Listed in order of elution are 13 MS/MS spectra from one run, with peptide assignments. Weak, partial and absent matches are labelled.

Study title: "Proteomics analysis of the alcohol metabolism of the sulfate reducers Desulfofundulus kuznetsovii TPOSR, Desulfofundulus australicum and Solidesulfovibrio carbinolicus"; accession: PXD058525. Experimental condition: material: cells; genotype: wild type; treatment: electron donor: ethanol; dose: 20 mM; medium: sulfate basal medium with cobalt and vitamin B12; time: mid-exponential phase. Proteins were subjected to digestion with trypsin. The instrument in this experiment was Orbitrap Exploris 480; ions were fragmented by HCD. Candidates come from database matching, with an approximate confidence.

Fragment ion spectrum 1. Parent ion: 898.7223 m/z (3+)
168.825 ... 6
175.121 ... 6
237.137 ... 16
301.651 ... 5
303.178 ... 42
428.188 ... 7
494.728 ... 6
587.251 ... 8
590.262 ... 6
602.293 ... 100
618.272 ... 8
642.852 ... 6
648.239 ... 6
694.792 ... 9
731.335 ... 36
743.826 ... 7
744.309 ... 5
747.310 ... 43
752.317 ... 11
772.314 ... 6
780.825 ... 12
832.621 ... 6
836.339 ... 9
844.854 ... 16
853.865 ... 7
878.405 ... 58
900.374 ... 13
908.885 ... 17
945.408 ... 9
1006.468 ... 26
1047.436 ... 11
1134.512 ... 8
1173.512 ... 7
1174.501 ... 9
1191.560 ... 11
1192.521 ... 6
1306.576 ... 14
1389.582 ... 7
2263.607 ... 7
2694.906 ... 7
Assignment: no reliable match
Observed mass: 2693.145 Da

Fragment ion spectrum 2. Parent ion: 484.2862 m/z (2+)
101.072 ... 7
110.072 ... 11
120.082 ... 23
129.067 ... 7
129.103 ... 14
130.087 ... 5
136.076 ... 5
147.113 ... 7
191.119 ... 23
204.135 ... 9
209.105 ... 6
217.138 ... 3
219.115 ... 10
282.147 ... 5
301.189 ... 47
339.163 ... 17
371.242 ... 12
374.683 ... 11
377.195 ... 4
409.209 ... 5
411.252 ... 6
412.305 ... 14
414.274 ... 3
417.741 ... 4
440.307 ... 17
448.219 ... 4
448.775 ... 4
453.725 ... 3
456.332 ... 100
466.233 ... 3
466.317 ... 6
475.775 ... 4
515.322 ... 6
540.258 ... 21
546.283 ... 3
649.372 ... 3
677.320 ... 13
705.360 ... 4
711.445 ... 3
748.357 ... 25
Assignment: GAAFTIFLK
Confidence: 0.45
Next best: another sequence or form (0.55)
Observed mass: 966.558 Da
Explained peaks: 147.113: y(1) | 129.067: b(2) | 448.219: b(5) | 129.103: y(1)-H2O | 130.087: y(1)-NH3 | 411.252: y(7)-H2O^2 | 101.072: a(2) | 475.775: p-NH3^2 | 120.082: imm F

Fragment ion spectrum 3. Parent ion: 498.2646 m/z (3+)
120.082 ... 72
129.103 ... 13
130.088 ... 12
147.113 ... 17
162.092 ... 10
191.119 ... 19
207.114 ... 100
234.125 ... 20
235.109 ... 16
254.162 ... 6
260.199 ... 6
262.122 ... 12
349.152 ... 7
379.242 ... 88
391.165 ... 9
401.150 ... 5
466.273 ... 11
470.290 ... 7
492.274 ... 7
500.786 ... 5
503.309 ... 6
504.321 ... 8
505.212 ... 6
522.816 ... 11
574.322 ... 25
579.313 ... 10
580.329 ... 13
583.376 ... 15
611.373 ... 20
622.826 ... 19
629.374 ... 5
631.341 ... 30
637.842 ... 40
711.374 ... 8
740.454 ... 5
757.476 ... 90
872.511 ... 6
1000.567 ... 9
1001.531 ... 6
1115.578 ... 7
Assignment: AFDDLTVLDATRR
Confidence: 0.95
Modified residues: none
Source protein: 4Fe-4S ferredoxin-type domain-containing protein (C3Y92_14640, A0A4P6HNZ1)
Observed mass: 1491.772 Da
Explained peaks: 503.309: y(4) | 466.273: y(8)^2 | 522.816: y(9)^2 | 580.329: y(10)^2 | 637.842: y(11)^2 | 711.374: y(12)^2 | 191.119: a(2) | 120.082: imm F
Another precursor seems to contribute: SFNFQDPRPFIK, charge 3, m/z 499.26; its peaks: 147.113: y(1) | 235.109: b(2) | 260.199: y(2) | 349.152: b(3) | 504.321: y(4) | 757.476: y(6) | 1000.567: y(8)

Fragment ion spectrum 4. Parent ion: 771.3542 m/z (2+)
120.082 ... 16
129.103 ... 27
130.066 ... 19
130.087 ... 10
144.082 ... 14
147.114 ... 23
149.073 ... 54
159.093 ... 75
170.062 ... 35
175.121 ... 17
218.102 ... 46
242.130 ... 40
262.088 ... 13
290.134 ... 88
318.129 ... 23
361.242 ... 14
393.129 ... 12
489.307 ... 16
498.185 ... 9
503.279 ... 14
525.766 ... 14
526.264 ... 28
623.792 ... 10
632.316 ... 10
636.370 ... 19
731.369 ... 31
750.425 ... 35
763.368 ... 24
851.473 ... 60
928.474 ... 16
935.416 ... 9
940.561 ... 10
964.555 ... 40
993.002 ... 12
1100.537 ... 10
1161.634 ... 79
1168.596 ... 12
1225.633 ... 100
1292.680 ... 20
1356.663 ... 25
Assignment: no confident match
Observed mass: 1540.694 Da

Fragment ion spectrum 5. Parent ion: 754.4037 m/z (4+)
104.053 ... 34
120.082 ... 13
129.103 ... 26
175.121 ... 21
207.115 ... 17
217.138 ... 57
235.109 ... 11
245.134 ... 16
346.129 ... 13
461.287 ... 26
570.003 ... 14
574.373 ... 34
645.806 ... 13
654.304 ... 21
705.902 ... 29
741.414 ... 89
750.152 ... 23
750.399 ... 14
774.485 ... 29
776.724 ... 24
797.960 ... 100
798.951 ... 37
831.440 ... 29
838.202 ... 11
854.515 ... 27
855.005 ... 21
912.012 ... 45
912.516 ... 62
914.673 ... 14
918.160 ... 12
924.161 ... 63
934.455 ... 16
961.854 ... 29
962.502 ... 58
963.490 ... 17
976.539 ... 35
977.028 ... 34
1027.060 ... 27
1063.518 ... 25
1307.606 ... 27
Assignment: none found
Observed mass: 3013.586 Da

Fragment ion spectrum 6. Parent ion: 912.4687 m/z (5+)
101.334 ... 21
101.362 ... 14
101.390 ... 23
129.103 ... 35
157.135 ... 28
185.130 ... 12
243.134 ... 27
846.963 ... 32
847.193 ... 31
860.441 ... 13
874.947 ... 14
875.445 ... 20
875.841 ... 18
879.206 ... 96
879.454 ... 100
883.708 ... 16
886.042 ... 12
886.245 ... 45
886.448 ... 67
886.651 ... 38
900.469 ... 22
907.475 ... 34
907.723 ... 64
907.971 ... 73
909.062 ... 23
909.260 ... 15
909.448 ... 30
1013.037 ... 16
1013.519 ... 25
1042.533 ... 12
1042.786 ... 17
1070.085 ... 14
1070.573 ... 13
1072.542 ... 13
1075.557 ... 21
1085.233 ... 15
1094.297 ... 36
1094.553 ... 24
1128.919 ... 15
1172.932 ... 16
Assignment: unidentified
Observed mass: 4557.307 Da

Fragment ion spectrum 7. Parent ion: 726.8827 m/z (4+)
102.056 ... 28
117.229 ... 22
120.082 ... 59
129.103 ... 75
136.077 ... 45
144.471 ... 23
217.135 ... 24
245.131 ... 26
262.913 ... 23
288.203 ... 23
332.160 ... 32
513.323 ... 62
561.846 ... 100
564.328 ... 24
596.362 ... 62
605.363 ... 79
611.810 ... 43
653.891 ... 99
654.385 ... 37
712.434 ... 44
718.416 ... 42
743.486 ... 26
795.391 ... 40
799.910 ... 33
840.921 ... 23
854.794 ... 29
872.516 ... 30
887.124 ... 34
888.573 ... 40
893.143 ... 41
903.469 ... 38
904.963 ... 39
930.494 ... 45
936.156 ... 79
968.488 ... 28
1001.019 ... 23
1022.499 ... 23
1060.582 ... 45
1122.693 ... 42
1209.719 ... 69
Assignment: no reliable match
Observed mass: 2903.502 Da

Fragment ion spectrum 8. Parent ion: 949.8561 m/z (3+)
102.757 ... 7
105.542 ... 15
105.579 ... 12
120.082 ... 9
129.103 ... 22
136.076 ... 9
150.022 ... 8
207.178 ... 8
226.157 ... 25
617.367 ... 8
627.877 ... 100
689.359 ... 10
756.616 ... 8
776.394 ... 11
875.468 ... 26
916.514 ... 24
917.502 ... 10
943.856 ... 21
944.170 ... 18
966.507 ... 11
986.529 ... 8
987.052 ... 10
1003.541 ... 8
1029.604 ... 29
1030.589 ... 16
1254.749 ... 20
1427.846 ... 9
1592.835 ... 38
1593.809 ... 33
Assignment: none found
Observed mass: 2846.546 Da

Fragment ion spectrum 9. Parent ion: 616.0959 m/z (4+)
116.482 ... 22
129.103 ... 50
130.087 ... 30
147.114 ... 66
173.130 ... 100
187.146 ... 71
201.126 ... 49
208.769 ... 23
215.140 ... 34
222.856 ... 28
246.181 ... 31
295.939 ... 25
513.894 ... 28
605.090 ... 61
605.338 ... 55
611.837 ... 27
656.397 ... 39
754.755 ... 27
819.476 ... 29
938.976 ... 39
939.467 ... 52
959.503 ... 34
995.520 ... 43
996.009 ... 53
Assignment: unknown
Observed mass: 2460.354 Da

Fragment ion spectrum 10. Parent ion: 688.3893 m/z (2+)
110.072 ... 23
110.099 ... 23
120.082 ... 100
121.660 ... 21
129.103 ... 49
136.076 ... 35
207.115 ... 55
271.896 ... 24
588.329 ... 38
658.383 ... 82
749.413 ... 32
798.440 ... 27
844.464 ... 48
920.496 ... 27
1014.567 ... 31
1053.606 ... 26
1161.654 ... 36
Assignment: LTFGLWPDVSLK
Confidence: 0.90
Modified residues: none
Source protein: Integrase (C3Y92_08395, A0A4P6HJH0)
Observed mass: 1374.764 Da
Explained peaks: 658.383: y(6) | 844.464: y(7) | 1014.567: y(9) | 129.103: y(1)-H2O | 120.082: imm F

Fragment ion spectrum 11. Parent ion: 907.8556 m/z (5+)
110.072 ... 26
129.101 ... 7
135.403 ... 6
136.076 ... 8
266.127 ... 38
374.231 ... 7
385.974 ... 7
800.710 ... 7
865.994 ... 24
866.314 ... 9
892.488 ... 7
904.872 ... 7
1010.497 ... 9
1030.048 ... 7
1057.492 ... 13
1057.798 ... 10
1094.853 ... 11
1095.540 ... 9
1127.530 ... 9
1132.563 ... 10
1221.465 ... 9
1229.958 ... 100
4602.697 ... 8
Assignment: none found
Observed mass: 4534.242 Da

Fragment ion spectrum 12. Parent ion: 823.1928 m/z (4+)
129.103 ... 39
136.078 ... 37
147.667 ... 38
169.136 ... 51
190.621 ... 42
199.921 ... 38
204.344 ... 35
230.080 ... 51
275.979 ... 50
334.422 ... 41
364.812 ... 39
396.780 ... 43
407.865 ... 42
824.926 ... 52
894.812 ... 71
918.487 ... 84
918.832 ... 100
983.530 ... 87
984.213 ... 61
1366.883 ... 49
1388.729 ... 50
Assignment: unknown
Observed mass: 3288.742 Da

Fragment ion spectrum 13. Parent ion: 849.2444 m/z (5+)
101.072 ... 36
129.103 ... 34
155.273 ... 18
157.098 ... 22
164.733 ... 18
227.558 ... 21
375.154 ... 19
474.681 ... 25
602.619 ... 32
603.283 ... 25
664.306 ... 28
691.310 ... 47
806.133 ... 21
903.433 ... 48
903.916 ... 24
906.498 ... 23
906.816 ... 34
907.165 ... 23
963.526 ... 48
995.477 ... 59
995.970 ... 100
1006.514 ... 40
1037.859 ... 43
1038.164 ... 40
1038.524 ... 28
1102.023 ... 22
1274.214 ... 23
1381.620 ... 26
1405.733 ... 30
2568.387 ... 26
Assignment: unassigned
Observed mass: 4241.186 Da